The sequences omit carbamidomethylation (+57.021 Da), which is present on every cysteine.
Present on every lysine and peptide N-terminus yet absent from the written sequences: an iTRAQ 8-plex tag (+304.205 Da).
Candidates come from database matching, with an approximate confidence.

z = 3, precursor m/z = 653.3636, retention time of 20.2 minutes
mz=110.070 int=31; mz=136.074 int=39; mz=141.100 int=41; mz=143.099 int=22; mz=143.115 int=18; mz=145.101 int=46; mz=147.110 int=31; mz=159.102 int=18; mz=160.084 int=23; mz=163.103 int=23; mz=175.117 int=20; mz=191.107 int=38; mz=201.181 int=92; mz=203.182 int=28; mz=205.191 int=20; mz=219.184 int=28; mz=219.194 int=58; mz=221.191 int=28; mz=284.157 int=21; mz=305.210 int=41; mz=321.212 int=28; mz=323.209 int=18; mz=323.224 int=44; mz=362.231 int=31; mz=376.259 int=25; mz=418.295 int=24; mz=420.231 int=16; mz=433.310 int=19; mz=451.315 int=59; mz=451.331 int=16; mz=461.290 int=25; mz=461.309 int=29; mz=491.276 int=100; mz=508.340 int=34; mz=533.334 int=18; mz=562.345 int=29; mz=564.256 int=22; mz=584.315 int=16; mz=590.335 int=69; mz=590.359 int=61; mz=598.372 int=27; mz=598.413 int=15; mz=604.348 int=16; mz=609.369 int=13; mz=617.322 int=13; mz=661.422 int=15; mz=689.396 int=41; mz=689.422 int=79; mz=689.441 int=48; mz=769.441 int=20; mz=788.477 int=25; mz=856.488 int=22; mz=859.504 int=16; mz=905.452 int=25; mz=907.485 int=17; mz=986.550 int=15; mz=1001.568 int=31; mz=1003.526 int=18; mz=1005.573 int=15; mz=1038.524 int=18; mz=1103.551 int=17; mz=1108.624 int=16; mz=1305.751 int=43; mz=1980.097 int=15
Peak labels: 305.210 intact tag, 420.231 y5-NH3^2, 451.315 y1, 491.276 b2, 562.345 a3, 590.335 b3, 598.372 y2, 689.422 b4, 769.441 y4, 788.477 b5, 856.488 y5, 859.504 b6
What it could be:
#1 ADVVVAADGSGNFK, probability 99%
Mods: only the fixed ones
Elemental formula: C72[13C]14H140N22[15N]2O27
Precursor mass error: -2.1 ppm
Matched intensity: 26%
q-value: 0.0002
Order not fixed by the main ion series: A1-D2, A7-G9, G11-N12

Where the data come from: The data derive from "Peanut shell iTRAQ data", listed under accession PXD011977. Taxonomy: Arachis hypogaea. Sample conditions: run type: fraction series; material: shell; extract: high-pH reversed-phase peptide fraction; itraq channels: mixed treatment conditions. Digested with trypsin. MS instrument: TripleTOF 5600.